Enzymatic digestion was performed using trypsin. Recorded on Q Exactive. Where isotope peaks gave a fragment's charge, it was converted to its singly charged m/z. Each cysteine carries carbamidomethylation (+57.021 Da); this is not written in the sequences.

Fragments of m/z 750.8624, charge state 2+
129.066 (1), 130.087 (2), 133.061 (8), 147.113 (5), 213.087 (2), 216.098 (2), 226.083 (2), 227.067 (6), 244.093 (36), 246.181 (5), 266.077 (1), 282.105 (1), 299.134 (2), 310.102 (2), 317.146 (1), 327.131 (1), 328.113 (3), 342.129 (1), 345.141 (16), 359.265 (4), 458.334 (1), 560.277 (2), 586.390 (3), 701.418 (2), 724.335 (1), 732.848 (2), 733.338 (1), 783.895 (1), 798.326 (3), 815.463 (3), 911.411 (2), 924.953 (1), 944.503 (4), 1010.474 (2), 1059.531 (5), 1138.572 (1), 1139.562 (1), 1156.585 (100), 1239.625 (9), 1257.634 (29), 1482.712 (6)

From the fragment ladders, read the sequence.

For the precursor at m/z 750.8624 in charge state 2+, the neutral mass is 1499.710 Da.

Starting from water plus a proton (19.018), the y series reads from the C-terminus:
y1 147.113: +128.095 = K
y2 246.181: +99.068 = V
y3 359.265: +113.084 = L/I
y4 458.334: +99.069 = V
y5 586.390: +128.056 = Q
y6 701.418: +115.028 = D
y7 815.463: +114.045 = N
y8 944.503: +129.040 = E
y9 1059.531: +115.028 = D
y10 1156.585: +97.054 = P
y11 1257.634: +101.049 = T
Difference between MH+ and the last y ion: 243.08 = a mass that would fit D + Q, or E + N, or G + W

The b series is read from the N-terminus and starts from a proton (1.007):
b2 244.093: +243.086 = a mass that would fit D + Q, or E + N, or G + W
b3 345.141: +101.048 = T

Partial sequence: [243.086]TPDENDQVLVK. L is written for L/I.

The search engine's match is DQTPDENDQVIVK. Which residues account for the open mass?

Gap 243.086 -> DQ (243.086)
The peptide's calculated mass is 1499.710 Da.

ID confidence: very high, 99%
Assignments: {"y(1)-NH3+": 130.087, "y(1)+": 147.113, "PD internal": 213.087, "a(2)+": 216.098, "b(2)-H2O+": 226.083, "b(2)-NH3+": 227.067, "b(2)+": 244.093, "y(2)+": 246.181, "a(3)+": 317.146, "b(3)-H2O+": 327.131, "b(3)-NH3+": 328.113, "PDE internal": 342.129, "b(3)+": 345.141, "y(3)+": 359.265, "y(4)+": 458.334, "y(5)+": 586.390, "y(6)+": 701.418, "y(7)+": 815.463, "y(8)+": 944.503, "y(9)+": 1059.531, "y(10)-H2O+": 1138.572, "y(10)-NH3+": 1139.562, "y(10)+": 1156.585, "y(11)-H2O+": 1239.625, "y(11)+": 1257.634}